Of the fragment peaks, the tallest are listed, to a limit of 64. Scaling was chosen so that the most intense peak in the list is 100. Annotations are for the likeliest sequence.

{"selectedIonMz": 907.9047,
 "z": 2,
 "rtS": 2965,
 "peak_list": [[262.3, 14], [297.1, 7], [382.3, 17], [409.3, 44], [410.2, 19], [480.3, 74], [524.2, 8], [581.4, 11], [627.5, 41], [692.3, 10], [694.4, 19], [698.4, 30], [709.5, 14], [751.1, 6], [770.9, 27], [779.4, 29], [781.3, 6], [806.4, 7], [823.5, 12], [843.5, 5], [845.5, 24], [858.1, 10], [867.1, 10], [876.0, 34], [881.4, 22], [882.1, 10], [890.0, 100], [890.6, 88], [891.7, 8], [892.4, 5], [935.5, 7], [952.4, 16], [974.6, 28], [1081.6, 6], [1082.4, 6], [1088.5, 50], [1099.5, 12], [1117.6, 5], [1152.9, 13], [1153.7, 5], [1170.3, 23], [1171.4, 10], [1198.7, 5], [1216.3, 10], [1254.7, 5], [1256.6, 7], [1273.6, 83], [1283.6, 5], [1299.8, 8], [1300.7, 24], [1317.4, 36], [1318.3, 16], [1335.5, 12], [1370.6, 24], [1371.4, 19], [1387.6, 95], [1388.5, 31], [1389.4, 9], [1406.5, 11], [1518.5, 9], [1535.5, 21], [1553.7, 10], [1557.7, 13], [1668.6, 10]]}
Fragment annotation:
262.3  y(2) +DK
409.3  y(3) +F
480.3  y(4) +A
627.5  y(5) +F
698.4  y(6) +A
845.5  y(7) +M[+15.9949]
974.6  y(8) +E
1088.5  y(9) +N
1273.6  y(11) +GQ
1387.6  y(12) +N
694.4  y(12)^2
751.1  y(13)^2 +I
1557.7  y(14) +G
779.4  y(14)^2
843.5  y(15)^2 +Q
1117.6  b(10)
1335.5  b(12) +AF
1406.5  b(13) +A
1553.7  b(14) +F
1198.7  y(10)-H2O
1256.6  y(11)-NH3
1370.6  y(12)-NH3
297.1  b(3)-H2O
524.2  b(5)-H2O
581.4  b(6)-H2O
709.5  b(7)-H2O
823.5  b(8)-H2O
1099.5  b(10)-H2O
1388.5  y(12) iso1
Best candidate: EQGINGQNEM[+15.9949]AFAFDK (0.99)
Theoretical neutral mass: 1813.7941 Da
Error: +0.4 ppm
Cleavages seen: 13 of 15
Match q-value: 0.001
Neutral mass: 1813.795 Da

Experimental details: Conditions of this sample: organism: Lentimonas sp; material: cells; extract: soluble proteins, in-gel tryptic digest. Enzymatic digestion was performed using trypsin. Fragmentation was carried out by CID, with LTQ Orbitrap as the instrument. MS2 resolution: low (0.5 m/z tolerance).